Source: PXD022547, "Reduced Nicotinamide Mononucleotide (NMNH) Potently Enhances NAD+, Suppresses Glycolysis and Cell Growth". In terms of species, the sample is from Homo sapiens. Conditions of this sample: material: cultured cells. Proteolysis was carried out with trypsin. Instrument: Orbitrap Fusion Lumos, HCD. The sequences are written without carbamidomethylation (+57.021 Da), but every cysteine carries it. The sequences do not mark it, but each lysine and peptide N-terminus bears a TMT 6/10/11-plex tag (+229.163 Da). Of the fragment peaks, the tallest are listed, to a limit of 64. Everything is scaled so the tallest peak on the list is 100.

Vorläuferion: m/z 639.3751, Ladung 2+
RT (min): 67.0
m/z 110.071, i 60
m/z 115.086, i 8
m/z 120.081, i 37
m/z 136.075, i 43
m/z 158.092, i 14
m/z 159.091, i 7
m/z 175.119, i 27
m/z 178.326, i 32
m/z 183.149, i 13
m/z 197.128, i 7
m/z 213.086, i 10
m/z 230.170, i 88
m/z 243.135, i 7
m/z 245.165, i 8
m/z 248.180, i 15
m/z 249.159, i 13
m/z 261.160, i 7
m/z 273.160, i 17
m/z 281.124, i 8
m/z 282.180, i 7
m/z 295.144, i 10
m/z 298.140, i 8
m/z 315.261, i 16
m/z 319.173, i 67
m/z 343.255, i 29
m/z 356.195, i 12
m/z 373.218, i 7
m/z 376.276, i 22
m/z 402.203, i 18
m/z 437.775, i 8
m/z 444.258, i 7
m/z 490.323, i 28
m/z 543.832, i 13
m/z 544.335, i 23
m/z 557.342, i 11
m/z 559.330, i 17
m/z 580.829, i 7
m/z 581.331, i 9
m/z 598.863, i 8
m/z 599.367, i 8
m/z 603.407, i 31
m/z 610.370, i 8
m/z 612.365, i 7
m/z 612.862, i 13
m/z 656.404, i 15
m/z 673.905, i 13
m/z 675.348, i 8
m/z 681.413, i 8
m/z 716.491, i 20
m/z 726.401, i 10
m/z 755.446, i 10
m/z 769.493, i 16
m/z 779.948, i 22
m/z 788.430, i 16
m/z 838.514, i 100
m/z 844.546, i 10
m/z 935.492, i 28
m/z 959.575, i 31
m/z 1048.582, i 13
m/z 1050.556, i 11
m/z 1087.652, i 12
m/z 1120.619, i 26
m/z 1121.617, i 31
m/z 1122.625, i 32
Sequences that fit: {"LFLLQDSGR": "firm"}
Modified residues: only the fixed ones
Error: +1.1 ppm
Taxon: Homo sapiens
Residues the ladder does not order: S7-G8
Peak annotations:
120.081 imm(F)
158.092 y1-NH3
175.119 y1
230.170 cleaved tag
315.261 a1
319.173 y3
343.255 b1
490.323 b2
603.407 b3
675.348 y6
716.491 b4
788.430 y7
844.546 b5
935.492 y8
959.575 b6